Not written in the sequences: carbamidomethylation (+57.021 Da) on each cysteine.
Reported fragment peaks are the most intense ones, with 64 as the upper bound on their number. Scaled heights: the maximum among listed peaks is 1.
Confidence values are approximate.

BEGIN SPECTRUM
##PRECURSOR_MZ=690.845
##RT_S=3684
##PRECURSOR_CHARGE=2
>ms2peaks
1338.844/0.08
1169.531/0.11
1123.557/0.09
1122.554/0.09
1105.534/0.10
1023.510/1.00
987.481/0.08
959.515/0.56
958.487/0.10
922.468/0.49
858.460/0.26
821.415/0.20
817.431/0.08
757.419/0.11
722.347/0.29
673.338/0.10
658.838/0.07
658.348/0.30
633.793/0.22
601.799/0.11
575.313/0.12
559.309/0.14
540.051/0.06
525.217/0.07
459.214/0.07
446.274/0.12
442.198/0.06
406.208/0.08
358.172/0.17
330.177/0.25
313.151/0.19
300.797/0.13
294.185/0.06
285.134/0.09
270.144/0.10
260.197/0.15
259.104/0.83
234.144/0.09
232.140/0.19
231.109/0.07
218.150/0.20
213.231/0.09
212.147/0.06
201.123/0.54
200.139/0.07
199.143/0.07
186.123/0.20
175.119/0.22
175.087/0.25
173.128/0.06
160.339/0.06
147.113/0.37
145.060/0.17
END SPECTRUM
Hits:
#1 SGNVTTVM[+15.9949]ETIGR (confidence 0.99)
Mods: oxidation on M8; Chemical formula: C55H97N17O22S; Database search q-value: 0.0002; From protein: Complex I assembly factor ACAD9, mitochondrial (Acad9, B1WC61); Species: Rattus norvegicus; Measured neutral mass: 1379.675 Da
Interpreted peaks:
* 145.06 = b2
* 173.13 = internal VT-CO
* 175.12 = y1
* 201.12 = internal VT
* 231.11 = a3
* 232.14 = y2
* 259.10 = b3
* 330.18 = a4
* 358.17 = b4
* 442.20 = b5-NH3
* 446.27 = y4
* 459.21 = b5
* 575.31 = y5
* 658.35 = y6-CH4SO
* 658.84 = precursor-CH4SO^2+
* 722.35 = y6
* 757.42 = y7-CH4SO
* 821.42 = y7
* 922.47 = y8
* 959.52 = y9-CH4SO
* 1023.51 = y9

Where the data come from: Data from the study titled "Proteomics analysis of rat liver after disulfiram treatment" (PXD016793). Source organism: Rattus norvegicus. The sample was digested using trypsin. Fragmentation was carried out by HCD, with Q Exactive as the instrument.